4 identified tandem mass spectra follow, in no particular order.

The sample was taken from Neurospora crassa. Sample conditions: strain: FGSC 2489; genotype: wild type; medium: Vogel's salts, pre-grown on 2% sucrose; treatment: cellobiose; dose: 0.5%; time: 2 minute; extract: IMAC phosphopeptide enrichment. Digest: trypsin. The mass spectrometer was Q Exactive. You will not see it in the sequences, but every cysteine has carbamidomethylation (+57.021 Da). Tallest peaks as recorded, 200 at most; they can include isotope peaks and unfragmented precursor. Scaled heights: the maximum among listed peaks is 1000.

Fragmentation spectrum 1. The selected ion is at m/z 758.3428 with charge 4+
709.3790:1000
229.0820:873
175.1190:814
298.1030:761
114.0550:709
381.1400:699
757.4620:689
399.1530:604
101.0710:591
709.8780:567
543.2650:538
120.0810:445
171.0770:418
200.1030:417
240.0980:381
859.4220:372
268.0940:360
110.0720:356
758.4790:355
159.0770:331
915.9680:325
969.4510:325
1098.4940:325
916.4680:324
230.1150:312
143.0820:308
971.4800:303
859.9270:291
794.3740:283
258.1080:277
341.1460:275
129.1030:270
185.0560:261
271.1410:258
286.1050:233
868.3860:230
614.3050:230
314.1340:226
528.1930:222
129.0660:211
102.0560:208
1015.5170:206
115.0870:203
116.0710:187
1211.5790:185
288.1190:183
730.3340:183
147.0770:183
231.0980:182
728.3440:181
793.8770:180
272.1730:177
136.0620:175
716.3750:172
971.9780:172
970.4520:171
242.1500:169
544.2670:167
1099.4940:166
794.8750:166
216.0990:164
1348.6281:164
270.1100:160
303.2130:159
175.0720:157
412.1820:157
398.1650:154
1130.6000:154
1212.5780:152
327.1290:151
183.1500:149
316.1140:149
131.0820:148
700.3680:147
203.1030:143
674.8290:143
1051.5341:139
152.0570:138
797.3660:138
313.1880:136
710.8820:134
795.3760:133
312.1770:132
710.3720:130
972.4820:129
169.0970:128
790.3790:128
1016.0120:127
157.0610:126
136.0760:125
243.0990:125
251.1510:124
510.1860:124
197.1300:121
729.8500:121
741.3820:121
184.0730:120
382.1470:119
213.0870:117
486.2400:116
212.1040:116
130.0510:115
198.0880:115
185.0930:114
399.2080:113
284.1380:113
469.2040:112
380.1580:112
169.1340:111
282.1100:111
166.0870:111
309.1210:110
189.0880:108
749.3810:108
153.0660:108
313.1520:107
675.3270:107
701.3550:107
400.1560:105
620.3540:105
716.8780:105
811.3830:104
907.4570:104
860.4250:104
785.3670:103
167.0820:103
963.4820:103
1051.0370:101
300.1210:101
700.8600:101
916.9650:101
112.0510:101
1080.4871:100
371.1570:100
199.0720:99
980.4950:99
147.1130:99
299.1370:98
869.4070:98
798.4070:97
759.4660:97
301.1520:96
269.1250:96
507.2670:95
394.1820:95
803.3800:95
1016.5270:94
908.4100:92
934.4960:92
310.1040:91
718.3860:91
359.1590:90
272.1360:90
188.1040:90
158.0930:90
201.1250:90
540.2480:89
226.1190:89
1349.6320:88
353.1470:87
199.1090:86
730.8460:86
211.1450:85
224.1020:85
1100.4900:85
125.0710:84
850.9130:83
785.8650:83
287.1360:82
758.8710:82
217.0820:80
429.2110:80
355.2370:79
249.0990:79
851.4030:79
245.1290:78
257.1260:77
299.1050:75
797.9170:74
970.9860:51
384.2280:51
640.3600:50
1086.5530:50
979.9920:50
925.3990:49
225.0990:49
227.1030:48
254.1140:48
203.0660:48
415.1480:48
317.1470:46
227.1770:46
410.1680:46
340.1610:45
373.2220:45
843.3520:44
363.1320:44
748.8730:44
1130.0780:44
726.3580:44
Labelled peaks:
- 101.0710: Imm-Q
- 102.0560: Imm-E
- 110.0720: Imm-H
- 114.0550: b1
- 158.0930: y1-NH3
- 175.1190: y1
- 198.0880: int(AGS-H2O)
- 212.1040: int(SAA-H2O)
- 216.0990: int(AGS)
- 229.0820: b2
- 230.1150: int(SAA)
- 269.1250: int(QSA-H2O)
- 271.1410: int(AAQ)
- 272.1360: y5^2
- 287.1360: int(QSA)
- 288.1190: a3
- 298.1030: b3-H2O
- 299.1050: b3-H2O isotope
- 299.1370: y6-NH3^2
- 301.1520: int(SAAA)
- 312.1770: y2
- 313.1880: int(AQL)
- 316.1140: b3
- 341.1460: int(TEQ-H2O)
- 355.2370: int(QLL)
- 359.1590: int(TEQ)
- 394.1820: int(QQH)
- 399.1530: b4-H2O
- 399.2080: y3
- 400.1560: b4-H2O isotope
- 486.2400: y4
- 507.2670: int(LQQH)
- 528.1930: b5-H2O
- 543.2650: y5
- 544.2670: y5 isotope
- 614.3050: y6
- 674.8290: y13-H3PO4^2
- 675.3270: y13-H3PO4^2 isotope
- 728.3440: y7
- 797.3660: y8-H3PO4
- 843.3520: y15-NH3^2
- 859.4220: y16-H3PO4^2
- 859.9270: y16-H3PO4^2 isotope
- 860.4250: y16-H3PO4^2 2nd isotope
- 908.4100: y16^2
- 915.9680: y17-H3PO4^2
- 916.4680: y17-H3PO4^2 isotope
- 916.9650: y17-H3PO4^2 2nd isotope
- 969.4510: y10-H3PO4
- 970.4520: y10-H3PO4 isotope
- 979.9920: y18-H3PO4^2
- 980.4950: y18-H3PO4^2 isotope
- 1015.5170: y19-H3PO4^2
- 1016.0120: y19-H3PO4^2 isotope
- 1051.0370: y20-H3PO4^2
- 1051.5341: y20-H3PO4^2 isotope
- 1086.5530: y21-H3PO4^2
- 1098.4940: y11-H3PO4
- 1099.4940: y11-H3PO4 isotope
- 1100.4900: y11-H3PO4 2nd isotope
- 1211.5790: y12-H3PO4
- 1212.5780: y12-H3PO4 isotope
- 1348.6281: y13-H3PO4
- 1349.6320: y13-H3PO4 isotope
Putative peptide: (ac)-ADSTEQSAAAQLLQQHLETAS(ph)NAGSSHR
Assignment confidence: 85%
Runners-up: (ac)-ADSTEQSAAAQLLQQHLET(ph)ASNAGSSHR, probability 10%
The peaks do not settle the modification site.
Share of listed intensity explained: 40%; Protein: RNA binding effector protein Scp160 (NCU03897, V5IM50)

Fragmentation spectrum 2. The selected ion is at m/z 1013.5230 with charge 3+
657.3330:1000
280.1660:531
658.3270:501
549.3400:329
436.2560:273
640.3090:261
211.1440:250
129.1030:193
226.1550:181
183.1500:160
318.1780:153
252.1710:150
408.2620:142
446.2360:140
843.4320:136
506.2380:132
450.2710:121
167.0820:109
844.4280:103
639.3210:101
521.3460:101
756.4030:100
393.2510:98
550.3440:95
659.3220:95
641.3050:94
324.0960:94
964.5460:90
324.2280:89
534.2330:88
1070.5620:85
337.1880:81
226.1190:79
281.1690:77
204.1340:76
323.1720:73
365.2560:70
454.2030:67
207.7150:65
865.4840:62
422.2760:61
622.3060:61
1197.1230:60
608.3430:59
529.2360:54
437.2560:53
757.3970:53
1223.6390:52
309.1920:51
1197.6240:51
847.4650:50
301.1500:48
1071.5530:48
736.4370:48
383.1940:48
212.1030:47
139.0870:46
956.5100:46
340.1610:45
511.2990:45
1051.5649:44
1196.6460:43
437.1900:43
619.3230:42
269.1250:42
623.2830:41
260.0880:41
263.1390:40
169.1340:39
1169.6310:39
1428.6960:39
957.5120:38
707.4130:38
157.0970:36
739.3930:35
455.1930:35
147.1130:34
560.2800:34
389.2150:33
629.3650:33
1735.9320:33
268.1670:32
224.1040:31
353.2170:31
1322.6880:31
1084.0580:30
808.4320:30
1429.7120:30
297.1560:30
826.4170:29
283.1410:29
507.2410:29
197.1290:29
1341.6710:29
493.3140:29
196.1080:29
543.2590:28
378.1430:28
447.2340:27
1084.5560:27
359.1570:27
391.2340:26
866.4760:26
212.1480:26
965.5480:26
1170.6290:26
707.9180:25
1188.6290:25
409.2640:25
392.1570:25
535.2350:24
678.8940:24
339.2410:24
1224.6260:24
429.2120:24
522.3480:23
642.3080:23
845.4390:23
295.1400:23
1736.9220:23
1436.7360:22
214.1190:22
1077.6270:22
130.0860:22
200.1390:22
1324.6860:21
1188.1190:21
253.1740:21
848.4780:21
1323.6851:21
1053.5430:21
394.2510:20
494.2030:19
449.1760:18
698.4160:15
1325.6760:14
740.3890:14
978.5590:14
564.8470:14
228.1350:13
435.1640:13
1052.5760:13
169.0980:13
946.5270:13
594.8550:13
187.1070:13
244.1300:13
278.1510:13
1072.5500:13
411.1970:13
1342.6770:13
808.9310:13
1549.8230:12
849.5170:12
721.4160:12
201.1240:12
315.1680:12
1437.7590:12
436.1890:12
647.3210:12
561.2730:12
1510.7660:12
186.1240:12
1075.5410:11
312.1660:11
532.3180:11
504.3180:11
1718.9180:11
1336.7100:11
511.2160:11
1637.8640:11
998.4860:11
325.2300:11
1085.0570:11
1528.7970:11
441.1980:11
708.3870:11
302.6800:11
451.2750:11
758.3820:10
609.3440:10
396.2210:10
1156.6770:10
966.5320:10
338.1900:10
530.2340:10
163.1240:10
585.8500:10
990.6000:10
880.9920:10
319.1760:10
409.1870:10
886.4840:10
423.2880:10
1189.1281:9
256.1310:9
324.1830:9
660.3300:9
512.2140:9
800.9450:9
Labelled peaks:
- 129.1030: a2
- 130.0860: y1-NH3
- 139.0870: b2-H2O
- 147.1130: y1
- 157.0970: b2
- 169.1340: int(PV-CO)
- 183.1500: int(PI-CO)
- 186.1240: y2-H2O
- 187.1070: y2-NH3
- 197.1290: int(PV)
- 200.1390: int(NL-CO)
- 201.1240: int(LS)
- 204.1340: y2
- 211.1440: int(PI)
- 212.1030: int(PN)
- 212.1480: int(PI) isotope
- 214.1190: int(VN)
- 226.1190: b3-H3PO4
- 226.1550: int(PK)
- 228.1350: int(NL)
- 244.1300: int(DK)
- 260.0880: int(SGD)
- 268.1670: int(PVA)
- 269.1250: int(PNG)
- 301.1500: y3-NH3
- 315.1680: int(ADK)
- 318.1780: y3
- 323.1720: b4-H3PO4
- 324.0960: b3
- 324.2280: int(PII)
- 325.2300: int(PII) isotope
- 339.2410: int(IPK)
- 340.1610: int(PNGA)
- 359.1570: int(VSGD)
- 378.1430: int(S(ph)PI)
- 383.1940: int(PVAD)
- 389.2150: y4
- 422.2760: int(PKPV)
- 429.2120: y5-NH3
- 435.1640: int(GS(ph)PI)
- 436.2560: b5-H3PO4
- 437.2560: b5-H3PO4 isotope
- 446.2360: y5
- 454.2030: int(PNGAN)
- 493.3140: int(PKPVA)
- 506.2380: a5
- 507.2410: a5 isotope
- 534.2330: b5
- 535.2350: b5 isotope
- 543.2590: y6-NH3
- 549.3400: b6-H3PO4
- 550.3440: b6-H3PO4 isotope
- 560.2800: y6
- 608.3430: int(PKPVAD)
- 609.3440: int(PKPVAD) isotope
- 619.3230: a6
- 640.3090: y7-NH3
- 647.3210: b6
- 657.3330: y7
- 707.4130: b14-H3PO4^2
- 707.9180: b14-H3PO4^2 isotope
- 756.4030: y8
- 843.4320: y9
- 844.4280: y9 isotope
- 845.4390: y9 2nd isotope
- 886.4840: b18-H3PO4^2
- 956.5100: y10
- 957.5120: y10 isotope
- 1051.5649: b10-NH3
- 1052.5760: b10-NH3 isotope
- 1053.5430: y11-NH3
- 1070.5620: y11
- 1075.5410: y22-NH3^2
- 1084.0580: y22^2
- 1084.5560: y22^2 isotope
- 1085.0570: y22^2 2nd isotope
- 1156.6770: b12-H3PO4
- 1169.6310: y12
- 1170.6290: y12 isotope
- 1188.1190: y24-NH3^2
- 1188.6290: y24-NH3^2 isotope
- 1189.1281: y24-NH3^2 2nd isotope
- 1341.6710: y14
- 1342.6770: y14 isotope
- 1510.7660: y16-NH3
Putative peptide: VGS(ph)PIIPKPVADKEVSGDVNLSVPNGANGK
Assignment confidence: 99%
Share of listed intensity explained: 56%; Protein: 2-isopropylmalate synthase (leu-4, Q7SFM2)

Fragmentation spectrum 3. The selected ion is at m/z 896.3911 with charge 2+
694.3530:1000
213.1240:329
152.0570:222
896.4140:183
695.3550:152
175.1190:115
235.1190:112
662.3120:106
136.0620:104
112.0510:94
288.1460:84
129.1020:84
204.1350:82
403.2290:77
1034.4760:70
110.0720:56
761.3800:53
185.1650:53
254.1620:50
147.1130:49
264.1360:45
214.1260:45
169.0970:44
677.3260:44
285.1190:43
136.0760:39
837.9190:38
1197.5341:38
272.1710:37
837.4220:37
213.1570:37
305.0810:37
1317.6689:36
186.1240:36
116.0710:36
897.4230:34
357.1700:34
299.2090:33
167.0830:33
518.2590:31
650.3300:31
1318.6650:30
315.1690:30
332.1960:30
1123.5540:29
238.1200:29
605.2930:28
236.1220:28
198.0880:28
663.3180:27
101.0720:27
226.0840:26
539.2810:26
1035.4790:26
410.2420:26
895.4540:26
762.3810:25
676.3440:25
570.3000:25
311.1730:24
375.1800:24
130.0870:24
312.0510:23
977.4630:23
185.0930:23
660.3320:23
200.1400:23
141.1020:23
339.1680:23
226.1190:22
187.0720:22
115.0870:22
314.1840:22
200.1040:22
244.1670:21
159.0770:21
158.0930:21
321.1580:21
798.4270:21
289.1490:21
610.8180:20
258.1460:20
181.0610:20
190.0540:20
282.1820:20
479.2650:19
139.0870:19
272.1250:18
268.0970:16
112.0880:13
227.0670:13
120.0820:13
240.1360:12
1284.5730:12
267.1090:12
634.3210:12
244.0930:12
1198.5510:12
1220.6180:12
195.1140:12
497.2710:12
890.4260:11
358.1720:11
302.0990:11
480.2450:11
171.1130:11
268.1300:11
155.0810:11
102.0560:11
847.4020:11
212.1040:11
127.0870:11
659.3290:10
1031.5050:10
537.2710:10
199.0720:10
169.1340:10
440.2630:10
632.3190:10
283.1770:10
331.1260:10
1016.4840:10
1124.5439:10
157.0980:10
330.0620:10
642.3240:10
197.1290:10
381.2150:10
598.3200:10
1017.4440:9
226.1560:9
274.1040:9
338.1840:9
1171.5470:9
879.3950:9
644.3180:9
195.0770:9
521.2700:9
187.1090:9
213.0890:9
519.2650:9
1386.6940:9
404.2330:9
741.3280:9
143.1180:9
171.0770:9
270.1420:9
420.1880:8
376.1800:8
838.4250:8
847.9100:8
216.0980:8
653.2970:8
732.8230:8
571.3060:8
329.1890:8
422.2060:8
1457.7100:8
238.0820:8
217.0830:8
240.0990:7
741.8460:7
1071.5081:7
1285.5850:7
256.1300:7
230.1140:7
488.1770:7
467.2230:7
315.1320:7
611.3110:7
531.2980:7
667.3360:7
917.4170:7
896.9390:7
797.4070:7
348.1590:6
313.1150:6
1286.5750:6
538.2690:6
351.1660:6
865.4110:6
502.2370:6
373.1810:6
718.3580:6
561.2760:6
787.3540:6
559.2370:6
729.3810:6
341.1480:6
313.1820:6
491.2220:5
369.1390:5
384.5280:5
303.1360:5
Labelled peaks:
- 101.0720: Imm-Q
- 102.0560: Imm-E
- 129.1020: y1-H2O
- 130.0870: y1-NH3
- 136.0760: Imm-Y
- 147.1130: y1
- 185.1650: a2
- 186.1240: y2-H2O
- 187.1090: y2-NH3
- 204.1350: y2
- 213.1570: b2
- 282.1820: b3-H3PO4
- 314.1840: y3-H2O
- 315.1690: y3-NH3
- 332.1960: y3
- 403.2290: y4
- 404.2330: y4 isotope
- 410.2420: b4-H3PO4
- 497.2710: b5-H3PO4
- 518.2590: y5
- 519.2650: y5 isotope
- 605.2930: y6
- 660.3320: b6-H3PO4
- 662.3120: y7
- 663.3180: y7 isotope
- 741.3280: y15-H3PO4^2
- 761.3800: y8
- 762.3810: y8 isotope
- 847.4020: p-H3PO4^2
- 847.9100: p-H3PO4^2 isotope
- 890.4260: y9
- 977.4630: y10
- 1017.4440: y11-NH3
- 1034.4760: y11
- 1035.4790: y11 isotope
- 1197.5341: y12
- 1284.5730: y13
- 1285.5850: y13 isotope
Putative peptide: VLS(ph)QSYGSEVGSDAQGK
Assignment confidence: 90%
Runners-up: VLSQS(ph)YGSEVGSDAQGK, probability 10%
The peaks do not settle the modification site.
Share of listed intensity explained: 20%; Protein: Polarized growth protein Boi2 (NCU06648, Q7S7I3)

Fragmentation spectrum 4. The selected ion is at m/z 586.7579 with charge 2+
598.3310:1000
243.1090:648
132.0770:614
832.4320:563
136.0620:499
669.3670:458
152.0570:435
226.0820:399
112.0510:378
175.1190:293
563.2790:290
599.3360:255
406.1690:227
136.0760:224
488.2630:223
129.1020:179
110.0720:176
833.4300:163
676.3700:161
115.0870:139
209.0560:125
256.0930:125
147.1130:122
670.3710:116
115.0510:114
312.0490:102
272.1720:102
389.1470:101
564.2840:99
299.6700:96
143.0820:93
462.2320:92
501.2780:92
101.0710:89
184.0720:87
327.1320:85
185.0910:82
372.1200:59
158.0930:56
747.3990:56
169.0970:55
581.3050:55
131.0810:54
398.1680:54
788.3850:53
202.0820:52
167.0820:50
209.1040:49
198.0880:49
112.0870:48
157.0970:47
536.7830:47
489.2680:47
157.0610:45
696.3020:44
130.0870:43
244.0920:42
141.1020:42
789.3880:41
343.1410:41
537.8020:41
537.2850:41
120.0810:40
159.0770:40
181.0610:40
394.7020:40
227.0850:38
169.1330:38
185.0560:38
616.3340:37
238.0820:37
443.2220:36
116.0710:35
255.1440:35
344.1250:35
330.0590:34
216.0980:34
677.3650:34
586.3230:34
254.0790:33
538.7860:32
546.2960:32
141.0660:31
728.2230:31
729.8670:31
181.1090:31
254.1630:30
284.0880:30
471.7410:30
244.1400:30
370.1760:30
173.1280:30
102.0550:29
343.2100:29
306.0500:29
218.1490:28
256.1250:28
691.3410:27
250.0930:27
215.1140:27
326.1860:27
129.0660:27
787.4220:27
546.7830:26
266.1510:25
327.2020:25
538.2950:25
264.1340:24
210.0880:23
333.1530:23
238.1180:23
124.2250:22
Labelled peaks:
- 101.0710: Imm-Q
- 112.0870: Imm-R-NH3
- 136.0760: Imm-Y
- 158.0930: y1-NH3
- 175.1190: y1
- 215.1140: a2
- 226.0820: b2-NH3
- 227.0850: b2-NH3 isotope
- 243.1090: b2
- 244.1400: y2-H3PO4
- 299.6700: y6-H3PO4^2
- 343.2100: y3-H3PO4
- 389.1470: b3-NH3
- 406.1690: b3
- 501.2780: y5-H3PO4
- 598.3310: y6-H3PO4
- 599.3360: y6-H3PO4 isotope
- 669.3670: y7-H3PO4
- 670.3710: y7-H3PO4 isotope
- 696.3020: y6
- 832.4320: y8-H3PO4
- 833.4300: y8-H3PO4 isotope
Putative peptide: NQYAPSAVS(ph)R
Assignment confidence: 85%
Runners-up: NQYAPS(ph)AVSR, probability 15%
The peaks do not settle the modification site.
Share of listed intensity explained: 42%; Protein: IDC1 protein (ham-5, V5IN79)